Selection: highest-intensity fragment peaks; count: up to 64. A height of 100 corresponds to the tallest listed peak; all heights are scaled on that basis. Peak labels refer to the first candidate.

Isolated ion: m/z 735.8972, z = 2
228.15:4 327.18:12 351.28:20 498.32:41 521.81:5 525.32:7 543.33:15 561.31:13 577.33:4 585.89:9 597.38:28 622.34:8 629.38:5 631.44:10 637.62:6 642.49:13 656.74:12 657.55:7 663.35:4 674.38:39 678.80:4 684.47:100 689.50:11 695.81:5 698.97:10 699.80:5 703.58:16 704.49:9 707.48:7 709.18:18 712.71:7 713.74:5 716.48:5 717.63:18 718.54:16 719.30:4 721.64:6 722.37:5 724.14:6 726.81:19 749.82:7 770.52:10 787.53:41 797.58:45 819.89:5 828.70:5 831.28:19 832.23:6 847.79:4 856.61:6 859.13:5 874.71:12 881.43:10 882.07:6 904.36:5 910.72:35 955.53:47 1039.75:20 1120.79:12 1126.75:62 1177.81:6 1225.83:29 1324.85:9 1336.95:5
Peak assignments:
  228.15 b2-H2O
  327.18 b3-H2O
  351.28 y3
  498.32 y4
  543.33 b5-H2O
  561.31 b5
  597.38 y5
  674.38 b6
  684.47 y6
  726.81 p-H2O++
  787.53 b7
  797.58 y7
  856.61 b8-H2O
  874.71 b8
  910.72 y8
  955.53 b9-H2O
  1039.75 y9
  1120.79 b10
  1126.75 y10
  1177.81 b11
  1225.83 y11
  1324.85 b12
Best hit: (cam)-STVSELLSVFGFK (prob. 70%)
Observed mass: 1469.780 Da

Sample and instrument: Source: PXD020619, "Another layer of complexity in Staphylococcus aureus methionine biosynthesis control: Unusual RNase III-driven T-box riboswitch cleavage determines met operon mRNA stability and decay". Species sampled: Staphylococcus aureus subsp. aureus str. Newman. Recorded for this sample: strain: Newman; material: cells; medium: chemically defined medium without methionine; treatment: methionine addition after methionine deprivation; dose: 10 mM methionine; time: 60 min after methionine addition; method: Orbitrap Elite, label-free. enzyme=trypsin. Frag. method: CID. Expect fragment mass errors of up to 0.5 m/z.